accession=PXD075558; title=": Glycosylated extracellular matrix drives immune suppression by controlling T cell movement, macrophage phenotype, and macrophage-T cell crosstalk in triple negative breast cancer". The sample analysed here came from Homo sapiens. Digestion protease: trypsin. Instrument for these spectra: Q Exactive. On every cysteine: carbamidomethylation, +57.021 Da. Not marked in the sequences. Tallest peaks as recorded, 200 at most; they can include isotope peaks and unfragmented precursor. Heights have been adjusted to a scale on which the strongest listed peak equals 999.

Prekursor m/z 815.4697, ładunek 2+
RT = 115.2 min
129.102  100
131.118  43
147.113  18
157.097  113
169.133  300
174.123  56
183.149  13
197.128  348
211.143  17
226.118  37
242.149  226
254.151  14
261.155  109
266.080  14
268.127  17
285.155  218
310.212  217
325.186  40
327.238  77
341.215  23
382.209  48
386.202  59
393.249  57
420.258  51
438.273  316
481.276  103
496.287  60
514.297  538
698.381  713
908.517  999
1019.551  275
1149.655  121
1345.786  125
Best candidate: (+43.01)-LQPVLQPLPSPGVGGK (prob. 90%)
Modifications: carbamylation on the N-terminus
Precursor mass error: -0.1 ppm
Explained intensity: 92%
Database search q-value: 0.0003
Annotated peaks:
  908.517 y10
  698.381 y8
  514.297 y6
  197.128 int. PV
  438.273 int. QPVL
  169.133 int. PV-CO
  1019.551 y11-NH3
  242.149 int. LQ
  285.155 b2
  310.212 int. PVL
  1345.786 y14
  1149.655 y12
  157.097 b1
  261.155 y3
  481.276 b4
  129.102 a1
  382.209 b3
  325.186 int. QPV
  226.118 int. QP
  341.215 int. VLQ
  147.113 y1
  268.127 b2-NH3
  211.143 int. PL
  254.151 int. PGV
  183.149 int. PL-CO